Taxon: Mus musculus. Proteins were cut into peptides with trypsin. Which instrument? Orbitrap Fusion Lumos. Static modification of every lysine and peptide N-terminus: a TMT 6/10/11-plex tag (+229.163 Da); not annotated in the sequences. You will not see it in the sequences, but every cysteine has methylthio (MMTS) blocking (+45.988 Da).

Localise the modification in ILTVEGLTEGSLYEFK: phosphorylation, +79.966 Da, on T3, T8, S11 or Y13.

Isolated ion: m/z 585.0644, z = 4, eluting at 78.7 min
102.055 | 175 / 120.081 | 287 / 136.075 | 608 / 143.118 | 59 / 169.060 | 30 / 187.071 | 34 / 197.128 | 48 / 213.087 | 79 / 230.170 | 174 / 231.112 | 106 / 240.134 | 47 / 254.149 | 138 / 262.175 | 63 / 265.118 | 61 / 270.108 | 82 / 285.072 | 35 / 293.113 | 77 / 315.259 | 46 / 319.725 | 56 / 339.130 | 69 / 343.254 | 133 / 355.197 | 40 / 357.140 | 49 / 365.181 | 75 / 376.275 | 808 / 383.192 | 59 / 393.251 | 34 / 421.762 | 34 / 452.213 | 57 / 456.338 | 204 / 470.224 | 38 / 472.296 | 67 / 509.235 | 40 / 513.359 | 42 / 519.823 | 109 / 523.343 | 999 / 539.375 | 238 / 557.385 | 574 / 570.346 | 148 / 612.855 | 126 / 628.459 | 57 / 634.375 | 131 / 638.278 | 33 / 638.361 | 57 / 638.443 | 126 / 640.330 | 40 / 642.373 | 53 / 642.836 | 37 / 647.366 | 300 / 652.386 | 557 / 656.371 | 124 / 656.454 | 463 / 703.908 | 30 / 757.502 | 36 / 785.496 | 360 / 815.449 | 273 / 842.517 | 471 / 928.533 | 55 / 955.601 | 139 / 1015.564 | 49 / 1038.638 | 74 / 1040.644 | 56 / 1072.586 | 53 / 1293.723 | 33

The site that agrees with y6 at 1015.564 and y7 at 1072.586 is T8 and not S11. Modification at T8 explains b3 at 557.385, b4 at 656.454 and b6 at 842.517; modification at T3 does not. ion(s): y4 at 815.449, y5 at 928.533 and y7 at 1072.586 | fits: T8 | does not fit: Y13. T8 carries the modification: ILTVEGLT(ph)EGSLYEFK.

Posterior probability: 0.99
Ion assignments: 523.343 [y2], 376.275 [y1], 136.075 [immonium Y], 557.385 [b3], 652.386 [y3], 842.517 [b6], 656.454 [b4], 785.496 [b5], 120.081 [immonium F], 815.449 [y4], 539.375 [b3-H2O], 456.338 [b2], 102.055 [immonium E], 230.170 [tag ion], 955.601 [b7], 343.254 [b1], 634.375 [y3-H2O], 638.443 [b4-H2O], 293.113 [internal YE], 1038.638 [b8-H3PO4], 262.175 [y2 2+], 265.118 [internal YE-CO], 628.459 [a4], 928.533 [y5], 1072.586 [y7], 1015.564 [y6], 315.259 [a1], 642.836 [y9-H3PO4 2+], 757.502 [a5], 187.071 [internal EG], 169.060 [internal EG-H2O]